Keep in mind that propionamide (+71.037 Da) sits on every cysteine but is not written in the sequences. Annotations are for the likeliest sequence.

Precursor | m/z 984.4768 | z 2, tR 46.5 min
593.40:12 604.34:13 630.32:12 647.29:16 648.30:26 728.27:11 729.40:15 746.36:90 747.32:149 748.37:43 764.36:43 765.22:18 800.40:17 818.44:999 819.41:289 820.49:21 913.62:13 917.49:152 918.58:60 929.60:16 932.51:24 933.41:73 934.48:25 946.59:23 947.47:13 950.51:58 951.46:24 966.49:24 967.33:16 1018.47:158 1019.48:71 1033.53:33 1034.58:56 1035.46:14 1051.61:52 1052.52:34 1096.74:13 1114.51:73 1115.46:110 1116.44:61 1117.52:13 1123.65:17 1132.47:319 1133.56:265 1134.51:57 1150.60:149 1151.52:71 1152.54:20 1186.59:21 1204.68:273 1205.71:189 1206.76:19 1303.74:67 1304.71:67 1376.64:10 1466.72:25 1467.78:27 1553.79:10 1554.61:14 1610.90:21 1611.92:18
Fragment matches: y7 at 818.44, y8 at 917.49, y9 at 1018.47, y10 at 1204.68, y11 at 1303.74, y12 at 1466.72, y14 at 1610.90, b8 at 764.36, b9 at 950.51, b10 at 1051.61, b11 at 1150.60, y10-H2O at 1186.59, b7-NH3 at 648.30, b8-H2O at 746.36, b8-NH3 at 747.32, b9-H2O at 932.51, b9-NH3 at 933.41, b10-H2O at 1033.53, b10-NH3 at 1034.58, b11-H2O at 1132.47, b8-NH3 M+1 at 748.37, b8 M+1 at 765.22, y7 M+1 at 819.41, y8 M+1 at 918.58, b9-NH3 M+1 at 934.48, b9 M+1 at 951.46, y9 M+1 at 1019.48, b10-NH3 M+1 at 1035.46, b10 M+1 at 1052.52, b11 M+1 at 1151.52, y10 M+1 at 1205.71, y11 M+1 at 1304.71, y12 M+1 at 1467.78, y14 M+1 at 1611.92
Peptide candidates:
1. AANTGSYVWTVPQTTTDR	firm, 99%
PTMs: none | Elemental formula: C85H130N24O30 | Calculated monoisotopic mass: 1966.9385 Da | Bonds covered: 7 of 17 | Observed mass: 1966.939 Da

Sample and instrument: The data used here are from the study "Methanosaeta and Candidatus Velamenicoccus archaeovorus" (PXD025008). Sample conditions: run type: fraction series; organism: Methanosaeta and Candidatus Velamenicoccus archaeovorus (enrichment culture); material: cells; medium: methanogenic medium with limonene as carbon source; extract: 10 000 S pellet (10kS cells); fraction: gel slice 04. Proteins were cut into peptides with trypsin. Mass spectrometer LTQ Orbitrap Velos, fragmentation CID. Fragment tolerance: 0.5 m/z.